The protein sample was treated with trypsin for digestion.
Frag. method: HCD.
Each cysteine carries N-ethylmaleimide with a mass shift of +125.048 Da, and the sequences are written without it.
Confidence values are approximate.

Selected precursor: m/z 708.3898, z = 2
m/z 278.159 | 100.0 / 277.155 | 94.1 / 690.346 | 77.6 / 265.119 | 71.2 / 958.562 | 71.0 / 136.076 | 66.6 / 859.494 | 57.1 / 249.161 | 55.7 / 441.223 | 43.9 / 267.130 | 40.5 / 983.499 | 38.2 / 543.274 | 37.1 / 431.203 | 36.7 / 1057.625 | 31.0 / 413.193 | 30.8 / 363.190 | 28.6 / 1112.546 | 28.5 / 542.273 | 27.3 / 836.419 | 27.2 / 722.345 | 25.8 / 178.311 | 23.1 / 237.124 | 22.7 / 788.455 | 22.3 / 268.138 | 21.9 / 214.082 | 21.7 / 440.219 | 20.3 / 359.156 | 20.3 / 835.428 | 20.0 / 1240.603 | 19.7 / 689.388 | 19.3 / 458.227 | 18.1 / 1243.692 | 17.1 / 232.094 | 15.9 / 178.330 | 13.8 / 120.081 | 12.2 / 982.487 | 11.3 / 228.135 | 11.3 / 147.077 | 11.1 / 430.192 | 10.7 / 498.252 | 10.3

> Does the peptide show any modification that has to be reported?
No reportable modification.

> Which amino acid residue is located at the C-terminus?
It is lysine (K).

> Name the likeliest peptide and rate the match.
1. ATGEVVAVNVISEK: very strong

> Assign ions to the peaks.
359.156 is b4, 363.190 is y3, 440.219 is b5-H2O, 458.227 is b5, 689.388 is y6, 788.455 is y7, 859.494 is y8, 958.562 is y9, 1057.625 is y10, 1243.692 is y12

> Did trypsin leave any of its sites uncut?
No.

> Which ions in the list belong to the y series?
y3, y6, y7, y8, y9, y10 and y12.

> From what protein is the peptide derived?
60S ribosomal protein L20 (Rt10032_c15g5478, A0A511KM84, Rhodotorula toruloides), residues 54 to 67 (shared; other genes: 1).